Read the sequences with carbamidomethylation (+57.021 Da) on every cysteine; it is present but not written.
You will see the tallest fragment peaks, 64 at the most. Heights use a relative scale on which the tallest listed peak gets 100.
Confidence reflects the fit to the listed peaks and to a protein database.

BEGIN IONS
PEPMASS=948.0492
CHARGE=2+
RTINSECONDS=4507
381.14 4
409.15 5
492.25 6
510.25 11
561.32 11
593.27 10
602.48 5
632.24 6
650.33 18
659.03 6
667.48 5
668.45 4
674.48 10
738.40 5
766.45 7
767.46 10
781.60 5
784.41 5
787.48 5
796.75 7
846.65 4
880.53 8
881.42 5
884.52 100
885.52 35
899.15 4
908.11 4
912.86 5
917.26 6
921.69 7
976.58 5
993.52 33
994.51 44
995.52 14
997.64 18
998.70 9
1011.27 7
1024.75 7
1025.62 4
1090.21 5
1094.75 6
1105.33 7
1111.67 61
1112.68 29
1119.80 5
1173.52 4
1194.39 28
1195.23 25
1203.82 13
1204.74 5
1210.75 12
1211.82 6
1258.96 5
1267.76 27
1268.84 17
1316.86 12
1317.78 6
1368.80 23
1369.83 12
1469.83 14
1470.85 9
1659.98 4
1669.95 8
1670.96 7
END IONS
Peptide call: QPSITTGVNIPIITELAK - confident
Modifications: none | Elemental formula: C85H147N21O27 | Calculated mass: 1894.0775 Da | Precursor error: +3.3 ppm | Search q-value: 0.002 | Observed mass: 1894.084 Da
Annotation: 409.15 [b4-NH3]; 510.25 [b5-NH3]; 561.32 [y5]; 667.48 [b7-H2O]; 674.48 [y6]; 766.45 [b8-H2O]; 767.46 [b8-NH3]; 784.41 [b8]; 787.48 [y7]; 880.53 [b9-H2O]; 884.52 [y8]; 885.52 [y8 13C]; 993.52 [b10-H2O]; 994.51 [b10-NH3]; 995.52 [b10-NH3 13C]; 997.64 [y9]; 998.70 [y9 13C]; 1111.67 [y10]; 1112.68 [y10 13C]; 1203.82 [b12-H2O]; 1210.75 [y11]; 1211.82 [y11 13C]; 1267.76 [y12]; 1268.84 [y12 13C]; 1316.86 [b13-H2O]; 1368.80 [y13]; 1369.83 [y13 13C]; 1469.83 [y14]; 1470.85 [y14 13C]; 1659.98 [b16-H2O]; 1669.95 [y16]; 1670.96 [y16 13C]

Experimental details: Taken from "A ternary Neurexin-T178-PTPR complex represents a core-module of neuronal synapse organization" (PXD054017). Species listed for the study: Mus musculus and Rattus norvegicus. Sample details: material: brain membrane fraction; treatment: affinity purification with anti-NRX1-3; method: Orbitrap Elite, CID top10. Digest: trypsin. Ions fragmented via CID. Fragments were measured at unit resolution, so match them within 0.5 m/z.